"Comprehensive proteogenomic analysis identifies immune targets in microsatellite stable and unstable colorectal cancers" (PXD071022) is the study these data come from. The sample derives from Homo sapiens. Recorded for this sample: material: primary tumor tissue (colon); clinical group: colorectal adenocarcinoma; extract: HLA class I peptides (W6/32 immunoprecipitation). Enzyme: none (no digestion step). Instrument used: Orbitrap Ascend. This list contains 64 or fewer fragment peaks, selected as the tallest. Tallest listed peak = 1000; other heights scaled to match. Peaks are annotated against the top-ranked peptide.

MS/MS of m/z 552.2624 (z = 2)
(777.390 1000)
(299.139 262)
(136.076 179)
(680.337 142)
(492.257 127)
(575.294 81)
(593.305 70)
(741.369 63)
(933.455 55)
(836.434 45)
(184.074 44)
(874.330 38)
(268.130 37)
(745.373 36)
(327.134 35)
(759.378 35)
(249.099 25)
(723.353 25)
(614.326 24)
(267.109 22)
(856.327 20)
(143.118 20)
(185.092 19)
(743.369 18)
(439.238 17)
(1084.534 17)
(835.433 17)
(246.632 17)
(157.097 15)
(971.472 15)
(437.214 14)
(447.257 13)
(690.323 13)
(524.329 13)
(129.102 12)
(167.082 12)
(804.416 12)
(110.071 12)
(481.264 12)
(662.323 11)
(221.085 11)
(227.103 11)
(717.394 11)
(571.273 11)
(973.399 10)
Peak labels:
- 492.257: y4+
- 246.632: y4++
- 593.305: y5+ +T
- 680.337: y6+ +S
- 777.390: y7+ +P
- 327.134: b2+ +YY
- 575.294: y5-H2O+
- 662.323: y6-H2O+
- 759.378: y7-H2O+
- 299.139: a2+
- 157.097: int. PS-CO
- 167.082: int. PS-H2O
- 185.092: int. PS
- 136.076: immonium Y
Ranked matches:
  YYPSTPGRY [0.99]
Modifications: none
Elemental formula: C52H70N12O15
Error: +1.7 ppm
Explained intensity: 74%
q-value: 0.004
Stretches of unproven order: P6-Y9